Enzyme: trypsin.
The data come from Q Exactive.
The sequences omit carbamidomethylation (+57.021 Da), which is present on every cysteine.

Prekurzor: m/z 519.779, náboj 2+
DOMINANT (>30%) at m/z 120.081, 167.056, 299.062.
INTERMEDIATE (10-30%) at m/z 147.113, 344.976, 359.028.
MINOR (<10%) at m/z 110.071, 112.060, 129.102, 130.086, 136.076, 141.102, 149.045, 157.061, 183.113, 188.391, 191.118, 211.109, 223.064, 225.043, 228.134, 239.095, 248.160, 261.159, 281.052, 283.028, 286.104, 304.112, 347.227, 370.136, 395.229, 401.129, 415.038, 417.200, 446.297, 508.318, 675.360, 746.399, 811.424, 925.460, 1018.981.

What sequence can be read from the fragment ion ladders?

From precursor m/z 519.779 and charge 2+, the neutral mass comes to 1037.543 Da.

Reading the y ions from the C-terminus, with water plus a proton (19.018) as the start:
y1 147.113: +128.095 = K
y2 248.160: +101.047 = T
y3 395.229: +147.069 = F
y4 508.318: +113.089 = L/I
y? 811.424: +303.106 = residues not identified by this step
y? 925.460: +114.036 = N
Whole peptide (MH+) minus the last y ion: 113.09 = L/I

Putting the steps together: LN[303.106 Da]LFTK. This is not a full sequence. L = Leu or Ile.

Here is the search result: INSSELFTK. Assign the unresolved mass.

- SSE: calculated 303.107, observed 303.106
Peptide mass: 1037.539 Da (calculated).

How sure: secure, 99%
Labelled peaks: {"147.11": "y1", "248.16": "y2", "395.23": "y3", "508.32": "y4", "811.42": "y7", "925.46": "y8", "228.13": "b2", "129.10": "y1-H2O", "130.09": "y1-NH3", "211.11": "b2-NH3", "286.10": "internal SSE-H2O", "304.11": "internal SSE", "417.20": "internal SSEL", "120.08": "imm F"}